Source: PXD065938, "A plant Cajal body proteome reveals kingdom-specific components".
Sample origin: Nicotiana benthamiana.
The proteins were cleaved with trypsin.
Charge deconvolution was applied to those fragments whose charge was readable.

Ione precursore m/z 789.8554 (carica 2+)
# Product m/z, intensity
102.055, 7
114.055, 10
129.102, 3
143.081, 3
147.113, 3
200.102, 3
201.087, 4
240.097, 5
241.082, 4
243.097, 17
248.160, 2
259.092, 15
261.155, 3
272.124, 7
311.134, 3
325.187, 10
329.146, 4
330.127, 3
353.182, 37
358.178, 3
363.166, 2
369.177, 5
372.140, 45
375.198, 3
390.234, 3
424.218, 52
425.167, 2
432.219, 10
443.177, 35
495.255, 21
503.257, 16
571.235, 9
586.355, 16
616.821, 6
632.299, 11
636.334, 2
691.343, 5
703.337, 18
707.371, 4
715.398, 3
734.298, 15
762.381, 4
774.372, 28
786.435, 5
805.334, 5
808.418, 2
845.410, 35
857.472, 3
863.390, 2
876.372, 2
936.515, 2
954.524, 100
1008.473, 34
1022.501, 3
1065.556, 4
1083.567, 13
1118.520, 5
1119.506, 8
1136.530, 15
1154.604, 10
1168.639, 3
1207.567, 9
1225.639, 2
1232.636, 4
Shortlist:
1) (+42.01)-AEEAQYAAAEAGNNK, 99%
Modified residues: acetylation on the N-terminus | Calculated monoisotopic mass: 1577.6958 Da | Precursor mass error: +0.3 ppm | Explained intensity: 54% | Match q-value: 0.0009 | Neutral mass: 1577.696 Da
What each peak is:
imm(E)	102.055
b1	114.055
y1-H2O	129.102
internal AA	143.081
y1	147.113
internal AQ	200.102
internal EA	201.087
internal EE-H2O	241.082
b2	243.097
internal EE	259.092
y2	261.155
internal AAE	272.124
internal EAQ-H2O	311.134
internal EAQ	329.146
internal EEA	330.127
internal AQY	363.166
b3	372.140
y3	375.198
b4-H2O	425.167
y4	432.219
b4	443.177
y5	503.257
b5	571.235
y6	632.299
y7	703.337
b6	734.298
y8	774.372
b7	805.334
y9	845.410
b8	876.372
y10	1008.473
y11-H2O	1118.520
y11-NH3	1119.506
y11	1136.530
y12	1207.567